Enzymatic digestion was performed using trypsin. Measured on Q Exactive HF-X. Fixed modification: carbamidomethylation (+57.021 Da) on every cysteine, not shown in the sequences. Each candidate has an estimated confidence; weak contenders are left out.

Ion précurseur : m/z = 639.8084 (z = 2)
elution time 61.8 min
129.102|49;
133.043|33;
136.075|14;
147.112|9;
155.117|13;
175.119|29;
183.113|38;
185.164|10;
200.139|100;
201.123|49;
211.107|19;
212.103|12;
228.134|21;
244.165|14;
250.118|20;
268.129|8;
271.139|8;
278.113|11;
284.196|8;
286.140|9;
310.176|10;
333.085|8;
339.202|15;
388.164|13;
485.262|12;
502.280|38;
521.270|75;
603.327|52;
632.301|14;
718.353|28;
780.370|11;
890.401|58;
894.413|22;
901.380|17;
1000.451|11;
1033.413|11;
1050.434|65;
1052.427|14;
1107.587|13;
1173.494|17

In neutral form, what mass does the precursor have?
1277.602 Da = 2 × (m/z − 1.00728).

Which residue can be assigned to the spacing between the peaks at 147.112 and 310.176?
The gap comes to 163.064. The residue that fits is tyrosine (Y), residue mass 163.063.

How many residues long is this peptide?
The peptide is 11 residues long.

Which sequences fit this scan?
EVGVNMQPNYK
Certainty: confident, 99%

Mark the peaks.
147.112 y1 | 310.176 y2 | 521.270 y4 | 780.370 y6 | 894.413 y7 | 286.140 b3 | 129.102 y1-H2O | 632.301 y5-NH3 | 211.107 b2-H2O | 268.129 b3-H2O | 201.123 a2 | 271.139 GVN internal | 136.075 imm. Y

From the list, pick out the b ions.
b3.

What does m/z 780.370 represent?
The ion at m/z 780.370 is y6, corresponding to the last 6 residues (MQPNYK), charge 1+.